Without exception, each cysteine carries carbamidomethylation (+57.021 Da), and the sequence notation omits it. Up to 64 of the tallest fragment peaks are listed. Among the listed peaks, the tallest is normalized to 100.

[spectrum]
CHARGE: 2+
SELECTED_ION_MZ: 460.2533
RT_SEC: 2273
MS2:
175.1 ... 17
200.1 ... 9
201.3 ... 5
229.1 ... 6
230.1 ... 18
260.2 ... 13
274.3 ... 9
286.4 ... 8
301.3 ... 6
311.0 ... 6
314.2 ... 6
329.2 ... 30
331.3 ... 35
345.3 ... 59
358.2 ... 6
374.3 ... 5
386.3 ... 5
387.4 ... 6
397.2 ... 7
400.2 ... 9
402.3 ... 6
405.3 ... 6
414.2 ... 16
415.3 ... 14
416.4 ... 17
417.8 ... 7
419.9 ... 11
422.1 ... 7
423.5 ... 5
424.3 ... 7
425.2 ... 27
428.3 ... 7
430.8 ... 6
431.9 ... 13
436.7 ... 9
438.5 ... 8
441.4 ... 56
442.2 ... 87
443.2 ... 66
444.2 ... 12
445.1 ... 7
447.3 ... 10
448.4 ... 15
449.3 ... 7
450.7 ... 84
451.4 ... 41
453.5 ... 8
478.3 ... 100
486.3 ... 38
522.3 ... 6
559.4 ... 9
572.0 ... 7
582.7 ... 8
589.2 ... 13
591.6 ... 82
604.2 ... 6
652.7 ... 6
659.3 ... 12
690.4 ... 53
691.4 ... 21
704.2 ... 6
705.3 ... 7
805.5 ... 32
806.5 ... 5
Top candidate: DNVIFGVR
Certainty: 99%
Modified residues: none
Chemical formula: C41H66N12O12
Calculated monoisotopic mass: 918.4923 Da
Mass error: -0.3 ppm
Matched intensity: 45%
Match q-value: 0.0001
Order not shown by the fragments: D1-N2
Ions assigned: {"175.1": "y1", "230.1": "b2", "274.3": "y2", "301.3": "a3", "314.2": "y3-NH3", "329.2": "b3", "331.3": "y3", "424.3": "b4-H2O", "425.2": "b4-NH3", "442.2": "b4", "451.4": "prec-H2O^2+", "478.3": "y4", "589.2": "b5", "591.6": "y5", "690.4": "y6", "691.4": "y6 13C"}

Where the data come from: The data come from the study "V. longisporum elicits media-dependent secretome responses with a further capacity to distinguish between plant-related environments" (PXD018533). Sample origin: Verticillium longisporum. The enzyme used for digestion was trypsin. Spectra from LTQ Orbitrap Velos, fragmentation method CID. Fragment m/z values are accurate only to about 0.5.